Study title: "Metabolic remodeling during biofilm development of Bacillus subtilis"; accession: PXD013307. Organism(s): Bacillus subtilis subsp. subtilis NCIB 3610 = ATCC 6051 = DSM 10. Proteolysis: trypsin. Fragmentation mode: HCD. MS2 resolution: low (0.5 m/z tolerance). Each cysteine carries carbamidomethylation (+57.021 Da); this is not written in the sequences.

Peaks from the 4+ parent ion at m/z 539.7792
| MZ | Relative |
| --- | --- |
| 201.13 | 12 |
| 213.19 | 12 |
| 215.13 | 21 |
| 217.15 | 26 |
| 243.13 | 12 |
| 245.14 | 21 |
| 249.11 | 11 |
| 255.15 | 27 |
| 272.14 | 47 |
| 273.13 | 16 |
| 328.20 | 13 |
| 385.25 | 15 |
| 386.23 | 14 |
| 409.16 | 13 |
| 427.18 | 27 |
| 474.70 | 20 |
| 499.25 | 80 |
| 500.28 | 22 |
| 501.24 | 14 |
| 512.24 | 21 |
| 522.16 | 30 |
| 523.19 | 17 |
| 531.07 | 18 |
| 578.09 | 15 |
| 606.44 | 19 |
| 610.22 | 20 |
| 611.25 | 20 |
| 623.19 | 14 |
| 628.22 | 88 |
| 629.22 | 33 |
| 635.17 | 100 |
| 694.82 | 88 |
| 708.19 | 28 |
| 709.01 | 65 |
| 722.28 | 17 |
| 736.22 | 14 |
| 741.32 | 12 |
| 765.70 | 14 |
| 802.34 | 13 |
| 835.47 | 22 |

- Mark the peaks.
  a3 245.14 | b3-H2O or y2-NH3 255.15 | y2 272.14 | y3 385.25 | y4 499.25 | y4 iso1 500.28 | b12(2+) 578.09 | b13(2+) 606.44 | y5-H2O 610.22 | y5 628.22 | y5 iso1 629.22 | b14(2+) 635.17 | b15(2+) 708.19 | y6 741.32

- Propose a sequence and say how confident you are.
  SGKIDGMAHVTGGGFIENIPR
Confidence: 99%
Not ruled out: none found

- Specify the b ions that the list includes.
  b12, b13, b14 and b15.

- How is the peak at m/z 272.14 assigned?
  The peak at m/z 272.14 is the ion y2, which here means the last 2 residues (PR), charge 1+.

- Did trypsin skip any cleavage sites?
  The sequence shows 1: after K3.

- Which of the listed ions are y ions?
  y2, y3, y4, y5 and y6.